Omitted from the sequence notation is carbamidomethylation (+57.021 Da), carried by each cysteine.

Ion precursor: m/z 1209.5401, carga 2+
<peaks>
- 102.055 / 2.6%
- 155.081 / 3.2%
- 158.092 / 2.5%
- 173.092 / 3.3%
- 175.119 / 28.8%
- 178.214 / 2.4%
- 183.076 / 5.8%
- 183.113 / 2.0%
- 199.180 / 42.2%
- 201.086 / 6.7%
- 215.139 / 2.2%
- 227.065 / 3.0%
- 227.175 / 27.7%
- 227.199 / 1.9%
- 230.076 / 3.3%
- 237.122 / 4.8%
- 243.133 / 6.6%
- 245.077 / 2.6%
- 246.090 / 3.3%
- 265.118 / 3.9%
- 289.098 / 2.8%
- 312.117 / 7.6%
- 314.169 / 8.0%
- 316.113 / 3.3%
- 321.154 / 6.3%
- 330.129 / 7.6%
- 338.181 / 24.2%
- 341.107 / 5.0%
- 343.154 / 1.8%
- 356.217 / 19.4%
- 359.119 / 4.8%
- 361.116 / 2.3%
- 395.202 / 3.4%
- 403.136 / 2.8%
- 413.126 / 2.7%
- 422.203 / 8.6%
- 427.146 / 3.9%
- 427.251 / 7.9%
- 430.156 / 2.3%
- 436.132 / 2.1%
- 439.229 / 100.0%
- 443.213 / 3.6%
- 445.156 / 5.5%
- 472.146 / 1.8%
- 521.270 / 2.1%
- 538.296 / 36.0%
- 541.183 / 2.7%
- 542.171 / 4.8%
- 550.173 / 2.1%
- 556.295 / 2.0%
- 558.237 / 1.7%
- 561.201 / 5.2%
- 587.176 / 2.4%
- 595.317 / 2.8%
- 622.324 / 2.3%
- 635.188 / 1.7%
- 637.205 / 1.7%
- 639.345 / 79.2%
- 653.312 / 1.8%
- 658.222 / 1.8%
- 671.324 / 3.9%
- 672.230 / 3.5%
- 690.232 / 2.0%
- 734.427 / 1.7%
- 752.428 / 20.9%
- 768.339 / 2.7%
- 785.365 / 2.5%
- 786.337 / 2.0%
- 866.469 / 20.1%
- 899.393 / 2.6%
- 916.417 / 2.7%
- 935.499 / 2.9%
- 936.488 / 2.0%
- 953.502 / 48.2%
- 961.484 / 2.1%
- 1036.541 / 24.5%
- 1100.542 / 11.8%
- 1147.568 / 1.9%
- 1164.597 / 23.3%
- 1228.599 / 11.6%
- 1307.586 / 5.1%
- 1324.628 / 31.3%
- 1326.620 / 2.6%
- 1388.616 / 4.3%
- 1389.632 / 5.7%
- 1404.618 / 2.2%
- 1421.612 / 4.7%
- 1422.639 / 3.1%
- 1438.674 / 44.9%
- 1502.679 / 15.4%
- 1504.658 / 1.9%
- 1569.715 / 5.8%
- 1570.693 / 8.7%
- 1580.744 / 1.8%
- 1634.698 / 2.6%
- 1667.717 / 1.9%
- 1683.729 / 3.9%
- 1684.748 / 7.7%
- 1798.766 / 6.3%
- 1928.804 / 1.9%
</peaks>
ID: LIEAEDNMNCQM(ox)SNITVTYR
Estimated probability: 99%
Modified residues: oxidation on M12
Chemical formula: C98H160N28O37S3
Theoretical neutral mass: 2417.0661 Da
Share of listed intensity explained: 86%
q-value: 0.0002
Measured neutral mass: 2417.066 Da
Peak identities: 175.12 y1 | 338.18 y2 | 439.23 y3 | 538.30 y4 | 639.35 y5 | 752.43 y6 | 866.47 y7 | 953.50 y8 | 1100.54 y9 | 1228.60 y10 | 1388.62 y11 | 1502.68 y12 | 227.18 b2 | 356.22 b3 | 427.25 b4 | 556.30 b5 | 671.32 b6 | 785.37 b7 | 158.09 y1-NH3 | 321.15 y2-NH3 | 422.20 y3-NH3 | 521.27 y4-NH3 | 622.32 y5-NH3 | 935.50 y8-H2O | 1036.54 y9-CH4SO | 1164.60 y10-CH4SO | 1324.63 y11-CH4SO | 1438.67 y12-CH4SO | 1569.72 y13-CH4SO | 653.31 b6-H2O | 768.34 b7-NH3 | 199.18 a2 | 173.09 EA-CO internal | 183.08 EA-H2O internal | 201.09 EA internal | 215.14 IT internal | 227.07 ED-H2O internal | 230.08 DN internal | 237.12 TY-CO internal | 243.13 IE internal | 245.08 ED internal | 246.09 NM internal | 265.12 TY internal | 289.10 CQ internal | 312.12 EAE-H2O internal | 314.17 IEA internal | 316.11 AED internal | 330.13 EAE internal | 341.11 EDN-H2O internal | 359.12 EDN internal | 361.12 DNM internal | 403.14 NCQ internal | 430.16 AEDN internal | 436.13 CQM(ox) internal | 443.21 IEAE internal | 445.16 EAED internal | 550.17 NCQM(ox) internal | 102.06 E immonium

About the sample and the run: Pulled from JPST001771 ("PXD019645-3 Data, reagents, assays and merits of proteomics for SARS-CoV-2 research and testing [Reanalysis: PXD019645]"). The peptides come from proteins digested with trypsin. Which instrument? Orbitrap Fusion Lumos.